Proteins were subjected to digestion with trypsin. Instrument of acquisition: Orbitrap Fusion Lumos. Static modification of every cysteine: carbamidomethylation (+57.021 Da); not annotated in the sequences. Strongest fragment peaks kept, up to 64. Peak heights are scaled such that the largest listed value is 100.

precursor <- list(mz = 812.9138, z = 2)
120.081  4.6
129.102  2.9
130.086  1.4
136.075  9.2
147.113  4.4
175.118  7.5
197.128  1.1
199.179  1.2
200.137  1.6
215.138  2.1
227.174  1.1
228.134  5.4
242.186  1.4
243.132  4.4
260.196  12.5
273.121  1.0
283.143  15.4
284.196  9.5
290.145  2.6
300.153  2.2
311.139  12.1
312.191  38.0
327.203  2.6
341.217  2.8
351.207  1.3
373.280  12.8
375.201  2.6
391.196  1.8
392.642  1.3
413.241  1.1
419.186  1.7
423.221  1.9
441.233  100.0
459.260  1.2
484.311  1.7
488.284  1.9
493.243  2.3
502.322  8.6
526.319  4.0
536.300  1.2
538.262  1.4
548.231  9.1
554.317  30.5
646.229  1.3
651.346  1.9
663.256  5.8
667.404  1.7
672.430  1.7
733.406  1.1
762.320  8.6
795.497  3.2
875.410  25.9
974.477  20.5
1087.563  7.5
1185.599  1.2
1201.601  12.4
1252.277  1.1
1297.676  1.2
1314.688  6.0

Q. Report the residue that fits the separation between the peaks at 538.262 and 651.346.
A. The separation is 113.084, consistent with leucine or isoleucine (L/I) at residue mass 113.084.

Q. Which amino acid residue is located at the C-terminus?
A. Arginine [R].

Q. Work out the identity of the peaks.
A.
| m/z | ion |
|---|---|
| 875.41 | y7 |
| 974.48 | y8 |
| 283.14 | a2 |
| 1201.60 | y10 |
| 311.14 | b2 |
| 136.08 | immonium Y |
| 548.23 | y4 |
| 762.32 | y6 |
| 175.12 | y1 |
| 1087.56 | y9 |
| 1314.69 | y11 |
| 663.26 | y5 |
| 120.08 | immonium F |
| 341.22 | LNL internal |
| 375.20 | FLN internal |
| 327.20 | NLV internal |
| 290.15 | y2 |
| 651.35 | b5 |
| 488.28 | FLNL internal |
| 419.19 | y3 |
| 538.26 | b4 |
| 646.23 | y5-NH3 |
| 1297.68 | y11-NH3 |
| 273.12 | y2-NH3 |

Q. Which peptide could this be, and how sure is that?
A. YFLNLVLVDEEDR
Posterior probability: 99%
Alternatives: -

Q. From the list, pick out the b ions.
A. b2, b4 and b5.

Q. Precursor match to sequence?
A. Calculation gives m/z 812.9145, hence an error of -0.9 ppm.

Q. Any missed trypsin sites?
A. Missed cleavages: none.